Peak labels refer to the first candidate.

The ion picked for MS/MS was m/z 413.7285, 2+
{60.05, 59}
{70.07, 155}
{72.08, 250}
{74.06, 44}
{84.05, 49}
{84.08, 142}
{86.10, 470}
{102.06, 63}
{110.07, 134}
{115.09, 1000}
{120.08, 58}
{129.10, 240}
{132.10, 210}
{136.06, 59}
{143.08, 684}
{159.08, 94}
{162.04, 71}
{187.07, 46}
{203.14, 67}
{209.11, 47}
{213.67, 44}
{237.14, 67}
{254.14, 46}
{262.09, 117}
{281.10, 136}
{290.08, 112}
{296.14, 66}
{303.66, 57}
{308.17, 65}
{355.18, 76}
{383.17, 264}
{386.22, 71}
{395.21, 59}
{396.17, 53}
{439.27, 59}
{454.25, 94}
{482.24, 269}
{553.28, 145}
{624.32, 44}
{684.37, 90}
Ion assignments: y1 +L (132.10); y2 +A (203.14); y4 +HV (439.27); y7 +SSA (684.37); b2 +AA (143.08); b7 (624.32); b7-H2O++ (303.66); a2 (115.09); internal AS (159.08); internal AH (209.11); internal HV (237.14); internal SAH (296.14); internal AHV (308.17); internal SSAH (383.17); internal SAHV (395.21); S immonium (60.05); V immonium (72.08); L/I immonium (86.10); H immonium (110.07)
Suggested sequence: AASSAHVAL 0.99
Modifications: none; Formula: C35H59N11O12; Calculated mass: 825.4345 Da; Explained intensity: 64%; Bond coverage: 4 of 8; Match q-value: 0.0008; Protein match: Sharpin (SHARPIN, Q9H0F6); Precursor neutral mass: 825.442 Da

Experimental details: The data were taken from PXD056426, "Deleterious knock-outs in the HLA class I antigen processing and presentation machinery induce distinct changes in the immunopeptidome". Organism of origin: Homo sapiens. Recorded for this sample: strain: HAP1; material: cultured cells; extract: HLA class I immunopeptides (W6/32 immunoprecipitation). Digestion enzyme: none used. Peptides were fragmented with HCD and the spectra were recorded on Q Exactive HF.